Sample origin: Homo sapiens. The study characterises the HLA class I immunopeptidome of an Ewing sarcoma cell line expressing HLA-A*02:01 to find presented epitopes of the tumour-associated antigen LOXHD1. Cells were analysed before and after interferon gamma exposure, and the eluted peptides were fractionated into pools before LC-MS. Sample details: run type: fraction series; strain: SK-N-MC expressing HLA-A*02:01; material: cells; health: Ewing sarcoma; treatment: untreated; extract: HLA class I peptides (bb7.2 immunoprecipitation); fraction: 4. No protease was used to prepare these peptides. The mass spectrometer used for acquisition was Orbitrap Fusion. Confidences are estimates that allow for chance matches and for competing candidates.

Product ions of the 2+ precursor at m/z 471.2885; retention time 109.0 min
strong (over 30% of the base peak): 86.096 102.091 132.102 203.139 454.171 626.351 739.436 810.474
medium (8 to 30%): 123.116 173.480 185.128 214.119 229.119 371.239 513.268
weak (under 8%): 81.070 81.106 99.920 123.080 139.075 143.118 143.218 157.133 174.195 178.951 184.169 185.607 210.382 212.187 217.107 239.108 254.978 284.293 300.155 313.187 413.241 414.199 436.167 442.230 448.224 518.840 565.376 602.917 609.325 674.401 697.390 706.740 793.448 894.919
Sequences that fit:
1. NVVEALIAL, probability 98%
Error: +3.3 ppm
Bonds covered: 7 of 8
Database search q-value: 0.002
Observed mass: 940.562 Da
Peaks accounted for:
imm. L/I	86.096
b7	739.436
b6	626.351
y1	132.102
b8	810.474
y2	203.139
b5	513.268
b2	214.119
VE internal	229.119
y2-H2O	185.128
b6-NH3	609.325
b8-NH3	793.448
VEAL internal	413.241
b4	442.230
VEA internal	300.155
b3	313.187